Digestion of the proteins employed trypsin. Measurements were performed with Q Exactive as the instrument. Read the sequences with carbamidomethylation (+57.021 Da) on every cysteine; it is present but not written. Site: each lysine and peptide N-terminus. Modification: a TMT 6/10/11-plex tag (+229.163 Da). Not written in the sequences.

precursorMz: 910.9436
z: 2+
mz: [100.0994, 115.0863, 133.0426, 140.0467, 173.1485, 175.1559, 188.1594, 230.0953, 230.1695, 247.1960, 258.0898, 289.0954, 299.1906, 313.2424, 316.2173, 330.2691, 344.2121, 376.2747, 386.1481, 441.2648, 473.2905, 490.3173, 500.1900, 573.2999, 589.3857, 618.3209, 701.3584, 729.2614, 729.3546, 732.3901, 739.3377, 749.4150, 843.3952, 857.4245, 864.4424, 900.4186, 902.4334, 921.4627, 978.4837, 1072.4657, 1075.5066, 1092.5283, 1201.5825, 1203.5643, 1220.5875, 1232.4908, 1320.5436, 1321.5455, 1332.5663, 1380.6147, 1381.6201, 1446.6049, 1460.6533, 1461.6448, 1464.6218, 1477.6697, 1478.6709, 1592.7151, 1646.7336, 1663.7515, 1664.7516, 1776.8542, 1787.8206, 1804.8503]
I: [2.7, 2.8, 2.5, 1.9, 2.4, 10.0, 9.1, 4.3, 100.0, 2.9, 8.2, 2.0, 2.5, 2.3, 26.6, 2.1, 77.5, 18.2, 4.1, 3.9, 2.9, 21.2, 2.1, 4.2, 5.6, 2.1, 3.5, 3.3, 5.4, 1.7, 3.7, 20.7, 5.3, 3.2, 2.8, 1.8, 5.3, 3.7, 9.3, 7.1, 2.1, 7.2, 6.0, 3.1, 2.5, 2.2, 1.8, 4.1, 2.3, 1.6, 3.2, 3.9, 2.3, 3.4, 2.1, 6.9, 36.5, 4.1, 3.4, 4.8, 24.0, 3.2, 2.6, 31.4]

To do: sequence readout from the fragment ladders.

For the precursor at m/z 910.9436 in charge state 2+, the neutral mass is 1819.873 Da.

Here is the y series, read from the C-terminus and starting from water plus a proton (19.018):
y1 376.2747: +357.2569 = K(+229.16)
y2 490.3173: +114.0426 = N
y3 589.3857: +99.0684 = V
y4 749.4150: +160.0293 = C(+57.02)
y5 864.4424: +115.0274 = D
y6 921.4627: +57.0203 = G
y7 978.4837: +57.0210 = G
y8 1092.5283: +114.0446 = N
y9 1220.5875: +128.0592 = Q
y10 1380.6147: +160.0272 = C(+57.02)
y11 1477.6697: +97.0550 = P
Taking the last y ion from MH+ leaves 343.21 = N with the terminal +229.16

We read the b series from the N-terminus, starting from a proton (1.007):
b1 344.2121: +343.2048 = N with the terminal +229.16
b2 441.2648: +97.0527 = P
b4 729.3546: +288.0898 = a gap, perhaps C(+57.02) + Q
b5 843.3952: +114.0406 = N
b6 900.4186: +57.0234 = G
b8 1072.4657: +172.0471 = a gap, perhaps D + G
b9 1232.4908: +160.0251 = C(+57.02)
From the final b ion to the whole peptide (MH+ minus water): 570.38 = unidentified residues

Matched to NPCQNGGDCVNK, 1819.871 Da calc.

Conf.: 0.99
Assigned peaks:
  376.2747 y1
  490.3173 y2
  589.3857 y3
  749.4150 y4
  864.4424 y5
  921.4627 y6
  978.4837 y7
  1092.5283 y8
  1220.5875 y9
  1380.6147 y10
  1477.6697 y11
  739.3377 y11^2+
  344.2121 b1
  441.2648 b2
  729.3546 b4
  843.3952 b5
  900.4186 b6
  1072.4657 b8
  1232.4908 b9
  473.2905 y2-NH3
  732.3901 y4-NH3
  1075.5066 y8-NH3
  1203.5643 y9-NH3
  1460.6533 y11-NH3
  316.2173 a1
  573.2999 a3
  701.3584 a4
  902.4334 parent-NH3^2+
  230.0953 internal-PC-CO
  258.0898 internal-PC
  289.0954 internal-CQ
  386.1481 internal-PCQ
  500.1900 internal-PCQN
  133.0426 Imm-C(cam)
  230.1695 cleaved tag
  1461.6448 y11-NH3 13C